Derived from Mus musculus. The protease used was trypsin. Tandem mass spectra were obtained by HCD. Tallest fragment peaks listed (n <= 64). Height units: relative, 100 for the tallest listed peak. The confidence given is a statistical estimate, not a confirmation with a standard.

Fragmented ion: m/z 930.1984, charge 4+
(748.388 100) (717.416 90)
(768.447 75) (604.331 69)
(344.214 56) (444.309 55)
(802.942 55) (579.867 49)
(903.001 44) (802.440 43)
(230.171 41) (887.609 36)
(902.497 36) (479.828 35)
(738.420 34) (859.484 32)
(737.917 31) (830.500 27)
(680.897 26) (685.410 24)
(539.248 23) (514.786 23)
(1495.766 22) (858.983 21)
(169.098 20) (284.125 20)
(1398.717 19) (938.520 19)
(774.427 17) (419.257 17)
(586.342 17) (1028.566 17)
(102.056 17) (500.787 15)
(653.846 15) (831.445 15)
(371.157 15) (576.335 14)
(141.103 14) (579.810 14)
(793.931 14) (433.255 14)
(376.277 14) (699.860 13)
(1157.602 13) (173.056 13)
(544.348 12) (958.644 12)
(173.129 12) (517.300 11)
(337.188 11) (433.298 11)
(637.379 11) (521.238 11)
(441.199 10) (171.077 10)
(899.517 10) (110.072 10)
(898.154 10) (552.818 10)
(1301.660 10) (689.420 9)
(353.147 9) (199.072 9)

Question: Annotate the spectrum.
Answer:
102.06	immonium E
141.10	internal-AP-CO
169.10	internal-AP
173.06	internal-DG
230.17	whole tag
344.21	b(1)
376.28	y(1)
433.30	y(2)
444.31	y(4)²⁺
479.83	y(5)²⁺
544.35	y(6)²⁺
576.34	a(3)
579.87	y(7)²⁺
604.33	b(3)
637.38	y(8)²⁺
680.90	y(9)²⁺
689.42	a(4)
717.42	b(4)
737.92	y(10)²⁺
738.42	y(10)²⁺ isotope
793.93	y(11)-NH3²⁺
802.44	y(11)²⁺
802.94	y(11)²⁺ isotope
830.50	b(5)
858.98	y(12)²⁺
859.48	y(12)²⁺ isotope
887.61	y(4)
899.52	b(6)-H3PO4
902.50	y(13)²⁺
903.00	y(13)²⁺ isotope
958.64	y(5)
1028.57	b(7)-H3PO4
1157.60	b(8)-H3PO4

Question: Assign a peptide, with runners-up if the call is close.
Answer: [+229.1629]-NPYLLS[+79.9663]EEEDGDGDASIENSDAEAPK[+229.1629]GK[+229.1629], probability 99%

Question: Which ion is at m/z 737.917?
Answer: The identity of the m/z 737.917 peak is y(10)²⁺: the last 10 residues (NSDAEAPKGK), charge 2+.

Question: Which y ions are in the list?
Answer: y1, y2, y4, y5, y6, y7, y8, y9, y10, y11, y12 and y13.

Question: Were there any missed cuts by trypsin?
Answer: 1, after K26.